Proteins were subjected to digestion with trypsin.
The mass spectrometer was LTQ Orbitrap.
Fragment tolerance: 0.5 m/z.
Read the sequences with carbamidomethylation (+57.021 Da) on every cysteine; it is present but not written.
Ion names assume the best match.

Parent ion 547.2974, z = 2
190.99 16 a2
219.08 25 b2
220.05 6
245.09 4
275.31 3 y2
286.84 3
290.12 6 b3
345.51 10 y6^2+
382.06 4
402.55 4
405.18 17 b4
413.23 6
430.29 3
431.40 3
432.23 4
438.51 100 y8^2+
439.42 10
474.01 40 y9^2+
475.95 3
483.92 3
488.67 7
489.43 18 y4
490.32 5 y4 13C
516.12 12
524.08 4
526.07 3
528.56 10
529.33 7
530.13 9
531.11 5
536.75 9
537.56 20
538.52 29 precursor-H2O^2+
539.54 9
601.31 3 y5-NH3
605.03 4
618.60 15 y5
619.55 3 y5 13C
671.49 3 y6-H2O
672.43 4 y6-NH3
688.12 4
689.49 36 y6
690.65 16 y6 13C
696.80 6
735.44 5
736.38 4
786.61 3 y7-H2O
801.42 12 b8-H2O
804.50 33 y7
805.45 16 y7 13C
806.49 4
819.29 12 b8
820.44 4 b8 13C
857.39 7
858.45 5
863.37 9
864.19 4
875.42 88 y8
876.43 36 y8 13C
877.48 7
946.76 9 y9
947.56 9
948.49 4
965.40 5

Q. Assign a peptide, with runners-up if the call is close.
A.
1) FAADAETLKK 99%

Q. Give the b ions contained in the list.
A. b2, b3, b4 and b8.

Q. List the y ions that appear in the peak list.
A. y2, y4, y5, y6, y7, y8 and y9.

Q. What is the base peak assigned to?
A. That peak, m/z 438.51, is y8^2+: the last 8 residues (ADAETLKK), charge 2+.

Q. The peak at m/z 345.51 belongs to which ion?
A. The m/z 345.51 peak is y6^2+, meaning the last 6 residues (AETLKK), charge 2+.